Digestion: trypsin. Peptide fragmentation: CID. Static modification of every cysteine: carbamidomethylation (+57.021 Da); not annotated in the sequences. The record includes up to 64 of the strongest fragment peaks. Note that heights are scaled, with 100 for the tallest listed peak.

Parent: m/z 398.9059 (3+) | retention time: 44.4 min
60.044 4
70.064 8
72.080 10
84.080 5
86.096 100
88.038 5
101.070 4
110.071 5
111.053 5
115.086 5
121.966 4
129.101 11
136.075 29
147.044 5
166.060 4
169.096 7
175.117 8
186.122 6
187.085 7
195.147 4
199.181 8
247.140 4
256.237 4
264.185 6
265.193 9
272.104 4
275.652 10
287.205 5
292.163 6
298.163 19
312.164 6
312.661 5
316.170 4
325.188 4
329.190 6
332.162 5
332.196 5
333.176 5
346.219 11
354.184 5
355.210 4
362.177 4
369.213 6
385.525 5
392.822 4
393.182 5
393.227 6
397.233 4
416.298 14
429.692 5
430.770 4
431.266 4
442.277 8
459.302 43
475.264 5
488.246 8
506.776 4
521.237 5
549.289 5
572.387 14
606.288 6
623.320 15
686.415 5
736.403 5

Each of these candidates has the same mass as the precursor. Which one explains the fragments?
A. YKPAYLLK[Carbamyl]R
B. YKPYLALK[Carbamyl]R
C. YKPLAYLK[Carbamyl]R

A, YKPAYLLK[Carbamyl]R. How many b and y ions match? 8 for A, 5 for B and 5 for C.

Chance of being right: 90%
Ions assigned: 70.064 Imm-P, 84.080 Imm-K-NH3, 86.096 Imm-L/I, 136.075 Imm-Y, 169.096 int. PA, 175.117 y1, 292.163 b2, 312.164 b5^2, 329.190 y2-NH3, 332.162 int. PAY, 346.219 y2, 393.227 p-NH3^3, 442.277 y3-NH3, 459.302 y3, 572.387 y4, 606.288 b5-NH3, 623.320 b5, 736.403 b6